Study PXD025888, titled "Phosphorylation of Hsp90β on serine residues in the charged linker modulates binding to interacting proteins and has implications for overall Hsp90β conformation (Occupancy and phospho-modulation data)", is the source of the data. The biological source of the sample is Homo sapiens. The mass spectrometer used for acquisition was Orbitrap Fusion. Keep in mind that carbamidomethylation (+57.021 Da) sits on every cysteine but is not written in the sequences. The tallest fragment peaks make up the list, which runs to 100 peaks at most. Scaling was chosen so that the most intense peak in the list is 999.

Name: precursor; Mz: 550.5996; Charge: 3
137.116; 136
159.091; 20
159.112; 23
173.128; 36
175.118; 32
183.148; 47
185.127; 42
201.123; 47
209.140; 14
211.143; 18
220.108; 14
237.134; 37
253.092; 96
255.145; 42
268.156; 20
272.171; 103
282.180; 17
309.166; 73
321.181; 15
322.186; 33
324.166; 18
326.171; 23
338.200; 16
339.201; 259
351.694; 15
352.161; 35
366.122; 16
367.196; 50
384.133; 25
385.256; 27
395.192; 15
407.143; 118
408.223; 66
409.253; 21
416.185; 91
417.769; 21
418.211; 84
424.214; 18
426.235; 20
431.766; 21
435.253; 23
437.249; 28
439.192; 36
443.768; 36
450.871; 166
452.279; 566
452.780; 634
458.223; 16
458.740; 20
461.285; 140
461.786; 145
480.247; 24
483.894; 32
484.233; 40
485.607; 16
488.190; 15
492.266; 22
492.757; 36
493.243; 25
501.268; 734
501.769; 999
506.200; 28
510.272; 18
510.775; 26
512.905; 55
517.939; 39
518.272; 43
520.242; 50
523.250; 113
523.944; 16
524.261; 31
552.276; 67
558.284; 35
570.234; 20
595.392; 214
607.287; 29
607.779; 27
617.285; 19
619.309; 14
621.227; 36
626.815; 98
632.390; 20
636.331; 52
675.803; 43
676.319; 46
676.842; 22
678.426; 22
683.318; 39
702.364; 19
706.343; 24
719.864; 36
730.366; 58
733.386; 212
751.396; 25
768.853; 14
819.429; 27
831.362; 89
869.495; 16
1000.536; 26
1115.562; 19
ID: LSVHDMK(+8.01)PLDS(+79.97)PGR(+10.01)
How sure: 0.99
Runners-up: none in contention
Modified residues: a heavy SILAC label on K7, phosphorylation on S11 and a heavy SILAC label on R14 | Formula: C54[13C]12H111N14[15N]6O24PS | Monoisotopic mass: 1648.7763 Da | Precursor error: +0.4 ppm | Intensity explained: 31% | Bonds covered: 12 of 13 | Organism: Homo sapiens
Annotated peaks: 173.128 = a2; 185.127 = y1; 201.123 = b2; 282.180 = b3-H2O; 324.166 = internal-SVH; 326.171 = internal-PLD; 339.201 = y3; 352.161 = internal-VHD; 367.196 = y7-H3PO4(2+); 384.133 = internal-HDM; 408.223 = y4-H3PO4; 409.253 = a4; 416.185 = y7(2+); 435.253 = y8-H3PO4(2+); 437.249 = b4; 439.192 = internal-SVHD; 450.871 = y11(3+); 458.740 = b8(2+); 483.894 = y12(3+); 484.233 = y8(2+); 488.190 = y4-H2O; 506.200 = y4; 512.905 = y13(3+); 517.939 = prec-H3PO4(3+); 518.272 = prec-H3PO4(3+) 13C; 520.242 = internal-HDMK(+8.01); 523.250 = y5-H3PO4; 524.261 = y5-H3PO4 13C; 552.276 = b5; 558.284 = y10-H3PO4(2+); 621.227 = y5; 626.815 = y11-H3PO4(2+); 636.331 = y6-H3PO4; 675.803 = y11(2+); 683.318 = b6; 719.864 = y13-H3PO4(2+); 733.386 = y7-H3PO4; 768.853 = y13(2+); 819.429 = b7; 831.362 = y7; 869.495 = y8-H3PO4; 1000.536 = y9-H3PO4; 1115.562 = y10-H3PO4